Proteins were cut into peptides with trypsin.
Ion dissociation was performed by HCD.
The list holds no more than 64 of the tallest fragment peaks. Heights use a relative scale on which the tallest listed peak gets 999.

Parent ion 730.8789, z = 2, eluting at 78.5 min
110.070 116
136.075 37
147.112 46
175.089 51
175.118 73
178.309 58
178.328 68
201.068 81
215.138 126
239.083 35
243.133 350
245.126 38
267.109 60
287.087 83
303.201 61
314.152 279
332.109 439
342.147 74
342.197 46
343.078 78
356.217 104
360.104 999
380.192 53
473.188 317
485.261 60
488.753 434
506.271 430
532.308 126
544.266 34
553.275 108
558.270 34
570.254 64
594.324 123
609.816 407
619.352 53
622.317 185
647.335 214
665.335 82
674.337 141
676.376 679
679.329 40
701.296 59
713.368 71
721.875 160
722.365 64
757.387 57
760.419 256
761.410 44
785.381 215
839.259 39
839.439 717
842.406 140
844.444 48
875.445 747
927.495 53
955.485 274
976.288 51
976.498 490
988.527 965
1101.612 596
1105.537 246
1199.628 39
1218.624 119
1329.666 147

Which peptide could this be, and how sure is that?
LELEHYGLPFSR [0.99]

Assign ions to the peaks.
839.439: y7
676.376: y6
976.498: y8
488.753: y8^2+
506.271: y4
609.816: y10^2+
243.133: b2
955.485: b8
1105.537: y9
785.381: b6
622.317: b5
721.875: precursor-H2O^2+
1329.666: y11-H2O
674.337: y11^2+
842.406: b7
215.138: a2
594.324: a5
1218.624: y10
110.070: H immonium
553.275: y9^2+
356.217: b3
665.335: y11-H2O^2+
175.118: y1
722.365: precursor-NH3^2+
485.261: b4
267.109: int. EH
757.387: a6
927.495: a8
380.192: int. LEH
619.352: y5
245.126: y2-NH3
136.075: Y immonium
544.266: y9-H2O^2+

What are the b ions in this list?
b2, b3, b4, b5, b6, b7 and b8.